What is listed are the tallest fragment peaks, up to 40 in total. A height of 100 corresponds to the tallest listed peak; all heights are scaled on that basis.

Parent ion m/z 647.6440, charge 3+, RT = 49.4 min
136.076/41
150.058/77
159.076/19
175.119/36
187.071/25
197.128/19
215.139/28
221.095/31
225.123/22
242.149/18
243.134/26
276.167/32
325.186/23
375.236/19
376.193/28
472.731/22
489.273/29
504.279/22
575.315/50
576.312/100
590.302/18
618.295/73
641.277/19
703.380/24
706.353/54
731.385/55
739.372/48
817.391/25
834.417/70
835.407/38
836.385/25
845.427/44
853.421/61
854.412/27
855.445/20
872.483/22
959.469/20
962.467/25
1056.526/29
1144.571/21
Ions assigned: 175.119: y(1) | 376.193: y(3) | 489.273: y(4) | 576.312: y(5) | 739.372: y(6) | 853.421: y(7) | 618.295: b(5) | 731.385: b(6) | 845.427: b(7) | 959.469: b(8) | 835.407: y(7)-H2O | 836.385: y(7)-NH3 | 590.302: a(5) | 136.076: Imm-Y
What it could be:
  NREFALNNENYSLSNR (near certain, 99%)
Elemental formula: C81H125N27O29
Precursor mass error: -1.8 ppm
Intensity explained: 44%
Backbone bonds with an ion: 10 of 15
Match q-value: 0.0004
From protein: Leucine zipper protein 1 (LUZP1, Q86V48)
Protein positions: 404-419
Measured neutral mass: 1939.910 Da
Probably mixed in: ESLQQMAEVTR, 2+, precursor 646.32. Ions: 276.167: y(2) | 375.236: y(3) | 504.279: y(4) | 575.315: y(5) | 706.353: y(6) | 834.417: y(7) | 962.467: y(8)

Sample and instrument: Organism(s): Homo sapiens. The sample: strain: Saos-2; material: cells; genotype: adenoviral overexpression of DNp73beta; extract: co-immunoprecipitate. Digestion protease: trypsin. The instrument in this experiment was Q Exactive HF; ions were fragmented by HCD.